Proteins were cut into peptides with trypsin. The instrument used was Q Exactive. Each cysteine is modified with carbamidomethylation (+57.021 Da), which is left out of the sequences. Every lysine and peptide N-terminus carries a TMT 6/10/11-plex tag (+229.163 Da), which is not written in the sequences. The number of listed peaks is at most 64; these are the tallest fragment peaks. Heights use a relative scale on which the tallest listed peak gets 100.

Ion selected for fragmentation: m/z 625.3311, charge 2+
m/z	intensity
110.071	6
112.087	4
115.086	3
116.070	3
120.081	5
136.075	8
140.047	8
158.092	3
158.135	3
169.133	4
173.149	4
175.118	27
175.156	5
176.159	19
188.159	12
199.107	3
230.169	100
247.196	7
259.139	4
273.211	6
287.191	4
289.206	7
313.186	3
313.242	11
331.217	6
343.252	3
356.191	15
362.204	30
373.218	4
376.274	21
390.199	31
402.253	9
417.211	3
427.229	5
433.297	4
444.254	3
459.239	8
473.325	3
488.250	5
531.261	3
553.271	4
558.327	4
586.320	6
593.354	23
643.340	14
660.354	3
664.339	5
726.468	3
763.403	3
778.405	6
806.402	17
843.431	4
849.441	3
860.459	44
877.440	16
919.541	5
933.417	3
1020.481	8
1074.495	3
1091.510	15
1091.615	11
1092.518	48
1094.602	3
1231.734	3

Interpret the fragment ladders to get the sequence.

Neutral mass 1248.648 Da (precursor m/z 625.3311, 2+).

y series, C-terminal end first, starting from the mass of water plus a proton (19.018):
y1 175.118: +156.100 = R
y3 373.218: +198.100 = a gap that may be P + T (this step gives no order)
y4 444.254: +71.036 = A
y6 664.339: +220.085 = a gap that may be G + Y (this step gives no order)
y7 763.403: +99.064 = V
y8 860.459: +97.056 = P
Delta mass, final y ion to intact peptide (MH+): 389.20 = C(+57.02) with the terminal +229.16

b series from the N-terminal end, starting value H+ (1.007):
b1 390.199: +389.192 = C(+57.02) with the terminal +229.16
b3 586.320: +196.121 = a gap that may be P + V (this step gives no order)
b4 643.340: +57.020 = G
b5 806.402: +163.062 = Y
b6 877.440: +71.038 = A
Gap from the last b ion to MH+ - H2O: 354.20 = a gap (residues unknown)

Partial sequence: CPVGYA<198.100>R.

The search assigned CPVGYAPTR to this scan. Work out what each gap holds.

PT accounts for the 198.100 gap (calc. 198.100).
Peptide mass: 1248.649 Da (calculated).

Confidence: 99%
Explained peaks:
112.087: imm(R-NH3)
136.075: imm(Y)
158.092: y1-NH3
175.118: y1
230.169: tag ion
259.139: y2-NH3
356.191: y3-NH3
362.204: a1
373.218: y3
390.199: b1
417.211: int. PVGY
427.229: y4-NH3
444.254: y4
488.250: int. PVGYA
558.327: a3
586.320: b3
643.340: b4
664.339: y6
763.403: y7
778.405: a5
806.402: b5
843.431: y8-NH3
849.441: a6
860.459: y8
877.440: b6